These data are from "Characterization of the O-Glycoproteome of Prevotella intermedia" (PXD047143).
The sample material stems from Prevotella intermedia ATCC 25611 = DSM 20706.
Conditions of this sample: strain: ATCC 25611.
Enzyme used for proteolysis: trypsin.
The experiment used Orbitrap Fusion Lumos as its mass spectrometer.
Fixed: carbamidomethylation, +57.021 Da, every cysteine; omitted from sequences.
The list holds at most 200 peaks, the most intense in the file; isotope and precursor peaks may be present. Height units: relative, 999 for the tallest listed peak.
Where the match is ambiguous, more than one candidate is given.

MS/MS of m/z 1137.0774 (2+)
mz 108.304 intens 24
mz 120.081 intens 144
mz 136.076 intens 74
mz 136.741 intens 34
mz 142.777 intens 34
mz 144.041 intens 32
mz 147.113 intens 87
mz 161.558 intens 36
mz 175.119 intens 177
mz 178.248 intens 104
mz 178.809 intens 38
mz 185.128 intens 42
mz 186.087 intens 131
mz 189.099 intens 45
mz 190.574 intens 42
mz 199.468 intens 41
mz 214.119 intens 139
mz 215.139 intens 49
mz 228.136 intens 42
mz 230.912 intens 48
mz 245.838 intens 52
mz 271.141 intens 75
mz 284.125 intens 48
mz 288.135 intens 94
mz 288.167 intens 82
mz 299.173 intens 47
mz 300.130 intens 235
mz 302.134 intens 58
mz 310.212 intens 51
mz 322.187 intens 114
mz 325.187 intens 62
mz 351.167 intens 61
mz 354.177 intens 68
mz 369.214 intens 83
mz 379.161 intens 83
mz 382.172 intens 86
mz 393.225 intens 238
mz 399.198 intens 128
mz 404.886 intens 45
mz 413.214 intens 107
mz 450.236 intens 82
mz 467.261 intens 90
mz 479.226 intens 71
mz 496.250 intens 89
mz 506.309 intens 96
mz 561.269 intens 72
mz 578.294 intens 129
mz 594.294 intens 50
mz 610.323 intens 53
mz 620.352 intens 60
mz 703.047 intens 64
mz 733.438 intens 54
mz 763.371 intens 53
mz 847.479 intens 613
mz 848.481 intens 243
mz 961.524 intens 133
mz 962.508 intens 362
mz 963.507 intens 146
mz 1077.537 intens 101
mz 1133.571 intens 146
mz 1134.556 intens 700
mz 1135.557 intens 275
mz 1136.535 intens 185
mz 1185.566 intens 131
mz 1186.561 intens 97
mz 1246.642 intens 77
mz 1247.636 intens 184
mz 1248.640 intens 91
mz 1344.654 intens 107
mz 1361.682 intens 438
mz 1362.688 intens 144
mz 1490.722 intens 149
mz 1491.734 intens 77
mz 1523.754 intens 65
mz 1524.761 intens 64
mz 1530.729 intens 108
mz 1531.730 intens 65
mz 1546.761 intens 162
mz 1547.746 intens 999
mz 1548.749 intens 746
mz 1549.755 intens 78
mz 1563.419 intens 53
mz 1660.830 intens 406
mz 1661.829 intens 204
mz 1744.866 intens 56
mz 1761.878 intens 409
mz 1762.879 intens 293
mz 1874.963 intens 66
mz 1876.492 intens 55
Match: VNGQLTLGENIGDN(+0.98)GGLNIAFR
Estimated probability: 0.98
Modifications: deamidation on N14; Formula: C97H157N29O34; Calculated monoisotopic mass: 2272.1448 Da; Intensity explained: 73%; Bonds covered: 19 of 21; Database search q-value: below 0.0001; Observed mass: 2272.140 Da
Fragment matches: immonium F 120.08, y1 175.12, internal-IA 185.13, internal-GQ 186.09, b2 214.12, internal-LT 215.14, internal-NI 228.14, b3 271.14, internal-GQL 299.17, internal-NGQ 300.13, y2 322.19, b4-NH3 382.17, y3 393.23, b4 399.20, internal-NGQL 413.21, y4 506.31, y5 620.35, y6 733.44, y8 847.48, y8 isotope 848.48, y9 962.51, y9 isotope 963.51, y10 1077.54, y11 1134.56, y11 isotope 1135.56, y12 1247.64, y12 isotope 1248.64, y13-NH3 1344.65, y13 1361.68, y13 isotope 1362.69, y14 1490.72, y14 isotope 1491.73, y15-NH3 1530.73, y15-NH3 isotope 1531.73, y15 1547.75, y15 isotope 1548.75, y15 2nd isotope 1549.76, y16 1660.83, y16 isotope 1661.83, y17-NH3 1744.87, y17 1761.88, y17 isotope 1762.88, y18 1874.96